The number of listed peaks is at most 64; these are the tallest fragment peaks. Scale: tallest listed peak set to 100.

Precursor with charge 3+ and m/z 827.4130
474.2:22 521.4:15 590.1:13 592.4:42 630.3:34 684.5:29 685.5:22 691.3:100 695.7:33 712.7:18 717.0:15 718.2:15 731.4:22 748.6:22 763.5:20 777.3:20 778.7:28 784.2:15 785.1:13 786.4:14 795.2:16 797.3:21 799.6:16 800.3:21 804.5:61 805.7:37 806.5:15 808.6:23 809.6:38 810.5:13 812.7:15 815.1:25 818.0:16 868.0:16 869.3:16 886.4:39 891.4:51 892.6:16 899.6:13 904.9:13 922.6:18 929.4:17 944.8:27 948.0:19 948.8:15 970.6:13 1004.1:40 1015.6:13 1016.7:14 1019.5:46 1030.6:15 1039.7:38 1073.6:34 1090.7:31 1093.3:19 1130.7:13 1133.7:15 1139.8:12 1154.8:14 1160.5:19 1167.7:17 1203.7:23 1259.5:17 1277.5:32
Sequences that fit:
  TSDVAGDGTTTATVLAQSIVQEGMK (prob. 90%)
Mods: none
Calculated mass: 2479.2112 Da
Error: +2.4 ppm
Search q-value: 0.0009
Stretches of unproven order: T1-V4, G6-T13, Q21-E22, G23-M24
Fragment annotation: y5 = 592.4, y6 = 691.3, y7 = 804.5, y8 = 891.4, y9 = 1019.5, y10 = 1090.7, y11 = 1203.7, y20++ = 1004.1, y21++ = 1039.7, b5 = 474.2, b13++ = 590.1, b14 = 1277.5, b15++ = 695.7, b16++ = 731.4, b22++ = 1073.6, b24++ = 1167.7, b14-H2O++ = 630.3, b19-H2O++ = 886.4, b23-H2O++ = 1093.3, y7 13C = 805.7, y8 13C = 892.6

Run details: Sample details: organism: groundwater microbial community; material: filtered groundwater biomass; setting: high-CO2 cold-water geyser groundwater; extract: SDS protein extract, in-gel tryptic digest. The digest was prepared with trypsin. The mass spectrometer used was LTQ Orbitrap Elite, with CID as the fragmentation method. Low-resolution MS/MS; allow 0.5 m/z on fragment masses.